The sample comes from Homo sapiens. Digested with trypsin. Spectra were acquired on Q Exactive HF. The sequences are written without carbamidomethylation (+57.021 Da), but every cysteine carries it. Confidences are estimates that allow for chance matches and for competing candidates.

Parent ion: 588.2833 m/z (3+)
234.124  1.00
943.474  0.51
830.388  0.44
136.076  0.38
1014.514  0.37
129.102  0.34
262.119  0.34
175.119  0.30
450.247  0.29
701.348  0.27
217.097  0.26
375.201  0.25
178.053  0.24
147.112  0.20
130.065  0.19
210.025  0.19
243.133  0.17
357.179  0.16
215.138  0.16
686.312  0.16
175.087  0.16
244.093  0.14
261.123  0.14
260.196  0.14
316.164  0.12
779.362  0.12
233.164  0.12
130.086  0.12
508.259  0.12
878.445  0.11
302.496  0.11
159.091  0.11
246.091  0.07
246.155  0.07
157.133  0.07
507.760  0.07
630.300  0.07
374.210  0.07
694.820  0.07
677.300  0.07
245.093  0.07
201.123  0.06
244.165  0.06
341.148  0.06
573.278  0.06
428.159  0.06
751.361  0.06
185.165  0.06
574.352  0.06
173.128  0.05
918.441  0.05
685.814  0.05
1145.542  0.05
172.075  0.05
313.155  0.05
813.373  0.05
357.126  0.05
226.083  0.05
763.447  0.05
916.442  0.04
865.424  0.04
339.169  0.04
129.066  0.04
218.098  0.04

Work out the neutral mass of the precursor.
Using (m/z − 1.00728) × 3, the mass is 1761.828 Da.

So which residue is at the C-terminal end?
R, that is, arginine.

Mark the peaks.
175.119 y1 +R, 246.155 y2 +A, 450.247 y4 +GF, 701.348 y6 +NH, 830.388 y7 +E, 943.474 y8 +L, 1014.514 y9 +A, 507.760 y9 2+, 1145.542 y10 +M, 573.278 y10 2+, 630.300 y11 2+ +N, 694.820 y12 2+ +E, 751.361 y13 2+ +L, 262.119 b2 +NF, 375.201 b3 +L, 685.814 b12 2+, 813.373 y7-NH3, 686.312 y12-NH3 2+, 245.093 b2-NH3, 677.300 b12-NH3 2+, 234.124 a2, 215.138 int LE-CO, 218.098 int NM-CO, 226.083 int EN-H2O, 243.133 int LE, 244.093 int EN, 246.091 int NM, 339.169 int LEN-H2O, 357.179 int LEN

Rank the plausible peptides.
1. NFLENMALENHGFAR: high, 99%

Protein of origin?
Inter-alpha-trypsin inhibitor heavy chain H3 (ITIH3, Q06033), residues 434 to 448.

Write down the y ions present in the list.
y1, y2, y4, y6, y7, y8, y9, y10, y11, y12 and y13.